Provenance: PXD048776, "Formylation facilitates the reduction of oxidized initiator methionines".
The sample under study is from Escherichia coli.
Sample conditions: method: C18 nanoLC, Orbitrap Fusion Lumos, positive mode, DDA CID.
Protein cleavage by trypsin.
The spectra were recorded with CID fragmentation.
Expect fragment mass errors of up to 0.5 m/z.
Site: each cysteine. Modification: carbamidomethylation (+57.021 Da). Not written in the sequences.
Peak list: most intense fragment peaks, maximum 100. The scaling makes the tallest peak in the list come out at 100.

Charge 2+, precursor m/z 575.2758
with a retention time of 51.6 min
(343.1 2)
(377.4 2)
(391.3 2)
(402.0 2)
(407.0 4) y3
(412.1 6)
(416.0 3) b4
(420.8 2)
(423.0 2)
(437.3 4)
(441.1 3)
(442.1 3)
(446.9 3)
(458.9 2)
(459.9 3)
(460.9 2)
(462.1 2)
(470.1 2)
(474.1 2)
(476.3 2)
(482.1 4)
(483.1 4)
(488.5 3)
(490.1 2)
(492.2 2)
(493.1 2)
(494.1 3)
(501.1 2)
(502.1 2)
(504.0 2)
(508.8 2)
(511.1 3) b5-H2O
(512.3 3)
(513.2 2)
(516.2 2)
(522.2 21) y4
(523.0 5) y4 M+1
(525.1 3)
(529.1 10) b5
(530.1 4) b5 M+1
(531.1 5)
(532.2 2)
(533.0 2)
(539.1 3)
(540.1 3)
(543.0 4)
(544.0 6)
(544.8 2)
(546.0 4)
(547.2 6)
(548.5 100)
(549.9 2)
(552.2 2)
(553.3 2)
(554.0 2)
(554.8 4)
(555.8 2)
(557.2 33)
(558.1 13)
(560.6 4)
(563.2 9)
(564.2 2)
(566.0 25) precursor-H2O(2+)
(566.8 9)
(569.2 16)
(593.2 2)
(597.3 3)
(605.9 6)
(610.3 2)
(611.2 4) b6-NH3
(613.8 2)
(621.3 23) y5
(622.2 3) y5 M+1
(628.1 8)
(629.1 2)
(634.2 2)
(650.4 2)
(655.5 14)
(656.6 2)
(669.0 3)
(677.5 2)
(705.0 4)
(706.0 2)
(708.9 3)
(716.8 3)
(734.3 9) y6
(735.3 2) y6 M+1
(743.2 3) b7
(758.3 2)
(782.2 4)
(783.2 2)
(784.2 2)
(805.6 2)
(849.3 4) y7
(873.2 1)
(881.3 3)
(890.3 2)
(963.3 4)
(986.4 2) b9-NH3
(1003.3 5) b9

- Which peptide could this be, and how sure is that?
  {"ADNDLVDM[Oxidation]IK": "firm, 99%"}

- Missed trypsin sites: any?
  No site was missed.

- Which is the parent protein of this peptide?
  Mannonate dehydratase (uxuA, P24215), residues 279 to 288.

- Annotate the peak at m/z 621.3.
  m/z 621.3 corresponds to y5, i.e. the last 5 residues (VDMIK), charge 1+.